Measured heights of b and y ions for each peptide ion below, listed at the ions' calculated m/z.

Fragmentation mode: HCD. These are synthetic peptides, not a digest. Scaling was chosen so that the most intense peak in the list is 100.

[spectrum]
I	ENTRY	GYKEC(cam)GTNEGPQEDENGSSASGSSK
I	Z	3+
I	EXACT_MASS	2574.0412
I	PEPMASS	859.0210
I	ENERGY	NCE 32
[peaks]
234.145 = 22 y2
321.177 = 14 y3
378.198 = 30 y4
465.230 = 73 y5
478.230 = 19 b4
536.267 = 43 y6
623.299 = 59 y7
638.260 = 30 b5
710.332 = 46 y8
740.313 = 43 y15^2
767.353 = 100 y9
881.396 = 88 y10
1010.439 = 59 y11
1039.415 = 37 b9
1096.436 = 30 b10
1125.465 = 66 y12
1254.508 = 47 y13

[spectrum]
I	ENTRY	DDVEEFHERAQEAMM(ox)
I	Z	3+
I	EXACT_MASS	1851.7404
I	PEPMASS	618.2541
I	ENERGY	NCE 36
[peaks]
166.053 = 100 y1
231.061 = 27 b2
297.094 = 18 y2
330.130 = 12 b3
368.131 = 2 y3
459.172 = 5 b4
559.740 = 2 y9^2
579.247 = 9 b9^2
588.215 = 4 b5
614.765 = 8 b10^2
678.794 = 14 b11^2
697.795 = 1 y11^2
735.283 = 4 b6
743.316 = 32 b12^2
762.316 = 2 y12^2
778.834 = 20 b13^2
811.851 = 1 y13^2
844.354 = 2 b14^2
852.370 = 1 y7
872.342 = 2 b7
981.413 = 1 y8
1001.385 = 1 b8
1157.486 = 2 b9
1228.523 = 2 b10

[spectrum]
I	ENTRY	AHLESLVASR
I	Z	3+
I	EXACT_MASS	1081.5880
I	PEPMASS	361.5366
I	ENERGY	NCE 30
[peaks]
167.098 = 1 y3^2
175.119 = 41 y1
209.103 = 42 b2
216.632 = 3 y4^2
226.119 = 1 b4^2
262.151 = 18 y2
322.187 = 22 b3
333.188 = 100 y3
432.257 = 50 y4
451.230 = 14 b4
538.262 = 23 b5
545.341 = 2 y5
651.346 = 9 b6
761.415 = 1 y7

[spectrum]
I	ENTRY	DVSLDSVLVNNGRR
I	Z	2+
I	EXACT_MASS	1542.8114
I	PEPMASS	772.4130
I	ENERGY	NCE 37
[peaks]
175.119 = 29 y1
215.103 = 33 b2
302.135 = 30 b3
331.220 = 1 y2
388.242 = 3 y3
414.744 = 8 y7^2
415.219 = 6 b4
464.278 = 5 y8^2
502.284 = 3 y4
507.794 = 100 y9^2
530.246 = 4 b5
565.307 = 7 y10^2
616.327 = 7 y5
617.278 = 5 b6
621.849 = 6 y11^2
665.365 = 17 y12^2
714.900 = 44 y13^2
715.396 = 35 y6
716.346 = 2 b7
828.480 = 11 y7
927.548 = 3 y8
1014.580 = 6 y9
1042.542 = 1 b10
1129.607 = 6 y10
1156.584 = 1 b11
1242.691 = 1 y11
1329.723 = 2 y12
1369.707 = 3 b13

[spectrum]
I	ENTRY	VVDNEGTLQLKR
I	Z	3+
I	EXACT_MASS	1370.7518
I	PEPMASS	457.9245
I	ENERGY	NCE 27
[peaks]
175.119 = 5 y1
199.144 = 12 b2
208.653 = 1 y3^2
272.682 = 1 y4^2
303.214 = 3 y2
314.171 = 1 b3
329.224 = 1 y5^2
379.748 = 1 y6^2
408.259 = 7 y7^2
416.298 = 4 y3
428.214 = 1 b4
472.780 = 6 y8^2
529.801 = 18 y9^2
544.357 = 6 y4
557.257 = 1 b5
587.315 = 100 y10^2
636.849 = 35 y11^2
657.441 = 5 y5
758.488 = 3 y6
815.510 = 12 y7
944.552 = 3 y8
1058.595 = 1 y9
1069.552 = 1 b10
1173.622 = 1 y10

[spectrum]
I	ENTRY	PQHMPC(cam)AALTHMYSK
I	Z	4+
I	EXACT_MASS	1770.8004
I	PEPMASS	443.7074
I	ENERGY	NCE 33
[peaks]
147.113 = 100 y1
182.092 = 2 b3^2
199.108 = 2 y3^2
226.119 = 17 b2
234.145 = 18 y2
247.613 = 2 b4^2
333.157 = 8 y5^2
363.178 = 44 b3
383.681 = 7 y6^2
397.208 = 12 y3
411.673 = 8 b7^2
426.870 = 5 y11^3
440.223 = 6 y7^2
447.191 = 6 b8^2
475.742 = 2 y8^2
494.218 = 13 b4
511.260 = 5 y9^2
528.249 = 20 y4
591.271 = 6 b5
591.276 = 6 y10^2
639.802 = 2 y11^2
665.308 = 10 y5
766.355 = 12 y6
822.339 = 2 b7
879.439 = 5 y7
893.376 = 5 b8
950.476 = 6 y8
1021.514 = 5 y9

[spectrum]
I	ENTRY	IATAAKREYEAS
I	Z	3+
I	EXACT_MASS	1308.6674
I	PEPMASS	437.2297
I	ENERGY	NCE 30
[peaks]
106.050 = 47 y1
177.087 = 19 y2
185.128 = 37 b2
286.176 = 5 b3
306.130 = 2 y3
357.213 = 1 b4
441.719 = 2 y7^2
477.238 = 9 y8^2
512.757 = 16 y9^2
563.280 = 71 y10^2
567.301 = 6 b10^2
598.799 = 100 y11^2
602.820 = 4 b11^2
754.337 = 7 y6
882.432 = 8 y7
953.469 = 14 y8
1024.506 = 9 y9
1125.553 = 1 y10

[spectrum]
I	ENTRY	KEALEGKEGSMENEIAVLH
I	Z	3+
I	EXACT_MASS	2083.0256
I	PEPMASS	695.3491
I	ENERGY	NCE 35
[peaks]
156.077 = 100 y1
258.145 = 5 b2
269.161 = 37 y2
329.182 = 5 b3
368.229 = 8 y3
439.266 = 14 y4
442.266 = 5 b4
552.350 = 8 y5
571.309 = 7 b5
580.784 = 1 b11^2
628.330 = 5 b6
681.393 = 3 y6
702.327 = 5 b13^2
728.859 = 2 y13^2
756.425 = 3 b7
757.369 = 5 y14^2
766.849 = 11 b14^2
795.436 = 3 y7
823.391 = 3 b15^2
858.909 = 4 b16^2
885.468 = 2 b8
913.951 = 1 y17^2
924.479 = 4 y8
942.489 = 1 b9
1055.519 = 2 y9
1142.551 = 2 y10
1160.562 = 1 b11
1199.573 = 3 y11
1289.604 = 1 b12
1328.615 = 1 y12

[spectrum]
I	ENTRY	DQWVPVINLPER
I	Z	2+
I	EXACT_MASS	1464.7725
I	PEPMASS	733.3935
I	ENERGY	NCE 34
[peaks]
175.119 = 5 y1
244.093 = 84 b2
304.162 = 1 y2
401.214 = 6 y3
430.172 = 42 b3
469.277 = 6 y8^2
514.298 = 2 y4
518.811 = 1 y9^2
529.241 = 6 b4
626.293 = 1 b5
628.341 = 4 y5
725.362 = 1 b6
741.425 = 4 y6
840.494 = 2 y7
937.547 = 100 y8
1036.615 = 8 y9
1222.694 = 4 y10

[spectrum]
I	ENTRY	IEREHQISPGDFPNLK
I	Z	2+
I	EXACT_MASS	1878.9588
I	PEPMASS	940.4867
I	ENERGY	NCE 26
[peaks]
471.293 = 49 y4
618.361 = 100 y5
665.337 = 7 b5
810.892 = 23 b14^2
819.423 = 9 y14^2
867.434 = 37 b15^2
887.462 = 31 y8
906.479 = 26 b7
974.494 = 19 y9
993.511 = 23 b8
1262.612 = 86 b11
1409.681 = 19 b12